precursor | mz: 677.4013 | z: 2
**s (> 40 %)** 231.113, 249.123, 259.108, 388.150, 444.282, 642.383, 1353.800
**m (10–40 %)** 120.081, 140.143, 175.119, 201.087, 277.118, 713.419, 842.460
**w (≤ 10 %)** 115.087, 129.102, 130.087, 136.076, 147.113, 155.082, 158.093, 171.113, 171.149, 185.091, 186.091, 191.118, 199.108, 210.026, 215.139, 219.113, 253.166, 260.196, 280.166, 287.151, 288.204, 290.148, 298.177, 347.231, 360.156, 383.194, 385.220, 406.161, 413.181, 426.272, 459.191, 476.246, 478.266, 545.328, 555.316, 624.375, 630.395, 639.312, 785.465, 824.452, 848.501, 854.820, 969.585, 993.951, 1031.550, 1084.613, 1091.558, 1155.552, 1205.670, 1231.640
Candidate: IRDLAAQQLGLR
Certainty: 0.90
Modified residues: none
Formula: C58H104N20O17
Theoretical neutral mass: 1352.7888 Da
Precursor error: -0.6 ppm
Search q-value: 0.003
Source protein: Formate-dependent phosphoribosylglycinamide formyltransferase (purT, Q31QP9)
Position in protein: 113-124
Neutral mass: 1352.788 Da
Ion assignments: 158.093 [y1-NH3], 175.119 [y1], 253.166 [b2-NH3], 288.204 [y2], 385.220 [b3], 785.465 [y7], 969.585 [y9], 1084.613 [y10], 1353.800 [precursor]

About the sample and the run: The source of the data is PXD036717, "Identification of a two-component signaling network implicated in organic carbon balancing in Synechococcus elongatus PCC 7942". The sample analysed here came from Synechococcus elongatus PCC 7942 = FACHB-805. The sample: strain: PCC 7942; material: cells; genotype: sucrose export strain (CscB-SPS); extract: streptavidin-enriched biotinylated proteins; comparison: RpaA-APEX2 bait versus parent strain without fusion. Proteins were cut into peptides with trypsin. Acquisition was done on Q Exactive. These are deconvoluted peaks, so an ion of higher charge, the precursor included, can appear at its 1+ m/z.